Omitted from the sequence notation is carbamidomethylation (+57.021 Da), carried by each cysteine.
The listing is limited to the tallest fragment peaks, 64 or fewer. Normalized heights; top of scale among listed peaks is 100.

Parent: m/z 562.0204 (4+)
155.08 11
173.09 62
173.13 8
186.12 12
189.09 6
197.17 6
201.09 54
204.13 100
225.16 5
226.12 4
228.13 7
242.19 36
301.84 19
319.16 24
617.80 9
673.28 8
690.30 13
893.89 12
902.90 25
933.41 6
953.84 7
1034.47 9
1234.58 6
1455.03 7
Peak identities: AE-CO internal at 173.09, y2-H2O at 186.12, TS internal at 189.09, AE internal at 201.09, y2 at 204.13, b2-NH3 at 225.16, b2 at 242.19, y3 at 319.16, y11^2 at 617.80, y6-NH3 at 673.28, y6 at 690.30, y16-NH3^2 at 893.89, y8 at 933.41, y9 at 1034.47, y11 at 1234.58
Proposed peptide: LKAETSEDHSLTDKQNEDGK
Reliability: fairly confident
Modified residues: none | Chemical formula: C91H149N27O39 | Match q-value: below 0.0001 | From protein: N-alpha-acetyltransferase 40 (SMACR_07429, A0A8S8ZKA5)

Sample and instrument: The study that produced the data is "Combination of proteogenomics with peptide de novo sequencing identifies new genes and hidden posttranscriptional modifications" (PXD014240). Species: Sordaria macrospora. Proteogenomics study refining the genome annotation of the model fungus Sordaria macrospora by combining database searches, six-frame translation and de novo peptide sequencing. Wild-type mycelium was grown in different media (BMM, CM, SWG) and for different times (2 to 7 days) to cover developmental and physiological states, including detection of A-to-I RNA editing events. Digest: trypsin.